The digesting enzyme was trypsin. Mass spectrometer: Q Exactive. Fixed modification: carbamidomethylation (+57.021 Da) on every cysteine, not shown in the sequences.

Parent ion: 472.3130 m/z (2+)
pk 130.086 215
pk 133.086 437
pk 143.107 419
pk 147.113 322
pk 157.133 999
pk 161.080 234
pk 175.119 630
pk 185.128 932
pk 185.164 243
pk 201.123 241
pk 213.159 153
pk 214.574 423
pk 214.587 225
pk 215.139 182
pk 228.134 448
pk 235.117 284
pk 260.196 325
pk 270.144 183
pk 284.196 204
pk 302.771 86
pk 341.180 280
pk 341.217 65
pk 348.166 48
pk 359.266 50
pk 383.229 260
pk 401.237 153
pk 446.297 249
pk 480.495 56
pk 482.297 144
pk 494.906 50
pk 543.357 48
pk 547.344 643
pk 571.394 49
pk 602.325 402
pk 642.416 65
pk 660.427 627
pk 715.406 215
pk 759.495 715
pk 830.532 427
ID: LAVLTSVLK
Conf.: 0.99
PTMs: none; Formula: C44H82N10O12; Theoretical neutral mass: 942.6114 Da; Mass error: +0.1 ppm; Share of listed intensity explained: 55%; Bonds covered: 8 of 8; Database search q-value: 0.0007; Residues the ladder does not order: none
Matched peaks: 157.133 [a2], 185.128 [b2], 759.495 [y7], 547.344 [y5], 660.427 [y6], 830.532 [y8], 260.196 [y2], 147.113 [y1], 446.297 [y4], 185.164 [internal VL-28], 130.086 [y1-17], 284.196 [b3], 215.139 [y4-17(2+)], 213.159 [internal VL], 401.237 [internal VLTS], 642.416 [y6-18], 359.266 [y3]